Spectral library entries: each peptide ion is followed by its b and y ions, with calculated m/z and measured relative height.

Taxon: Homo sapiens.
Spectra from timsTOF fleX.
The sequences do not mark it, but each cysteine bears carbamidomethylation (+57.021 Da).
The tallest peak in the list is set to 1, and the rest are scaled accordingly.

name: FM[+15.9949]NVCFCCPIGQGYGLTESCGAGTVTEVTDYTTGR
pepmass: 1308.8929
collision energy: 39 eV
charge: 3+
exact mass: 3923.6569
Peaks
1198.040  1.00 (y(23)++), 1555.679  0.96 (y(29)++), 333.188  0.87 (y(3)), 1142.532  0.87 (y(10)), 712.326  0.86 (y(6)),
508.222  0.81 (b(4)), 1395.648  0.78 (y(27)++), 815.321  0.77 (b(6)), 1041.485  0.74 (y(9)), 887.899  0.71 (y(17)++),
975.352  0.71 (b(7)), 597.299  0.64 (y(5)), 668.253  0.58 (b(5)), 912.442  0.56 (y(8)), 1087.997  0.56 (y(21)++),
813.374  0.54 (y(7)), 1002.944  0.50 (y(19)++), 434.236  0.40 (y(4)), 1399.670  0.40 (y(13)), 1345.520  0.29 (b(10)),
1290.580  0.24 (y(25)++), 1241.601  0.14 (y(11))

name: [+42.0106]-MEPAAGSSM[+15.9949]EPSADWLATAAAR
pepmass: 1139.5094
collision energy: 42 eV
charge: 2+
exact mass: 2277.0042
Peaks
388.230  1.00 (y(4)), 1229.627  0.69 (y(12)), 560.315  0.67 (y(6)), 1049.391  0.52 (b(10)), 1358.670  0.52 (y(13)),
489.278  0.35 (y(5)), 673.399  0.26 (y(7)), 920.349  0.10 (b(9)), 974.505  0.10 (y(9))

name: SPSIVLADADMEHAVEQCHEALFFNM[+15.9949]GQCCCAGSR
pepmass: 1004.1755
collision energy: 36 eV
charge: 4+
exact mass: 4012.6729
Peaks
435.654  1.00 (y(7)++), 484.277  0.91 (b(5)), 805.802  0.89 (y(13)++), 1202.549  0.83 (b(22)++), 732.268  0.80 (y(12)++),
710.271  0.78 (y(6)), 1349.617  0.75 (b(24)++), 683.819  0.73 (b(13)++), 1276.083  0.62 (b(23)++), 385.208  0.55 (b(4)),
390.210  0.55 (y(4)), 1110.929  0.39 (y(18)++), 1146.007  0.33 (b(21)++), 668.398  0.28 (b(7)), 870.302  0.27 (y(7)),
1316.460  0.26 (y(11)), 1055.382  0.10 (y(9))

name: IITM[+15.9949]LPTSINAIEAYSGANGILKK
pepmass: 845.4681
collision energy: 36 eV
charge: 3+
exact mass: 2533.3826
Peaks
974.031  1.00 (y(19)++), 588.343  0.46 (b(5)), 444.269  0.44 (y(9)++), 1030.573  0.41 (y(20)++), 887.531  0.40 (y(9)),
1104.091  0.40 (y(21)++), 685.395  0.38 (b(6)), 986.559  0.34 (b(9)), 774.923  0.33 (y(15)++), 1121.631  0.29 (y(11)),
561.319  0.28 (y(11)++), 1050.594  0.28 (y(10)), 874.981  0.27 (y(17)++), 1211.156  0.27 (y(23)++), 672.440  0.26 (y(6)),
625.841  0.23 (y(12)++), 1154.615  0.21 (y(22)++), 925.505  0.17 (y(18)++), 800.499  0.17 (y(8)), 1434.795  0.16 (y(14)),
475.258  0.15 (b(4)), 1363.758  0.12 (y(13)), 1250.674  0.06 (y(12))

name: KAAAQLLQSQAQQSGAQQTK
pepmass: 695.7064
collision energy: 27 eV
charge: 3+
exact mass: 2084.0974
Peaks
555.817  1.00 (b(11)++), 855.450  0.90 (b(17)++), 683.875  0.84 (b(13)++), 523.765  0.83 (y(10)++), 488.246  0.76 (y(9)++),
755.902  0.75 (b(15)++), 376.219  0.72 (y(3)), 456.269  0.66 (b(9)++), 632.336  0.63 (y(6)), 583.356  0.61 (b(6)),
695.339  0.61 (y(13)++), 872.453  0.59 (y(16)++), 719.368  0.54 (y(7)), 824.499  0.54 (b(8)), 727.392  0.49 (b(14)++),
847.427  0.48 (y(8)), 975.485  0.47 (y(9)), 520.298  0.44 (b(10)++), 911.531  0.44 (b(9)), 470.272  0.43 (b(5)),
970.003  0.43 (b(19)++), 504.278  0.40 (y(4)), 696.440  0.33 (b(7)), 575.315  0.26 (y(5)), 1039.589  0.23 (b(10))